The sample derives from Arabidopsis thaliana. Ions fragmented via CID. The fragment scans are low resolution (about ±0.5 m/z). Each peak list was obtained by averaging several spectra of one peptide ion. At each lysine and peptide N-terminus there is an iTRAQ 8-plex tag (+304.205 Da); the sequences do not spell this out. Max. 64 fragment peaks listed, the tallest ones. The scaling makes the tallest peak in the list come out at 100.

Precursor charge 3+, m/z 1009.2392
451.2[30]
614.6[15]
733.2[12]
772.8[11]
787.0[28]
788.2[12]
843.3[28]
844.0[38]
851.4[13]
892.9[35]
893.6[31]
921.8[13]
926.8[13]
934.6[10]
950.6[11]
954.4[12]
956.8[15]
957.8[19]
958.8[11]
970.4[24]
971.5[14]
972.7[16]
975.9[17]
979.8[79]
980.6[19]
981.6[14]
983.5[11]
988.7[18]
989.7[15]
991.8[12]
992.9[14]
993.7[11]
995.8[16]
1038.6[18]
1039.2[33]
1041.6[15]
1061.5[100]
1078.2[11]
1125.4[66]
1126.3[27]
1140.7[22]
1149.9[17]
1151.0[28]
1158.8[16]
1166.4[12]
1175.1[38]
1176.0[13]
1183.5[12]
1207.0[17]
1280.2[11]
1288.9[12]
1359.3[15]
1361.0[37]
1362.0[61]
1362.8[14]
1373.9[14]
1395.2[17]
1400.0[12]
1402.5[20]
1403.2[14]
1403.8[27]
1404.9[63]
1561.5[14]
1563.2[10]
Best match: LALGLAESVSQSTPIAAAANELYK (90%)
PTMs: only the fixed ones
Share of listed intensity explained: 19%
Backbone bonds with an ion: 9 of 23
Residues whose order the peaks leave open: L1-E7, S8-V9, S10-A16, N20-E21
Matched peaks: y1 451.2, b16++ 921.8, y15++ 934.6, b7-H2O 954.4, b17++ 957.8, y5 970.4, y5 isotope 971.5, b7 972.7, b18++ 992.9, y6 1041.6, b21++ 1149.9, b9 1158.8, y20-H2O++ 1175.1, y8 1183.5, b22++ 1207.0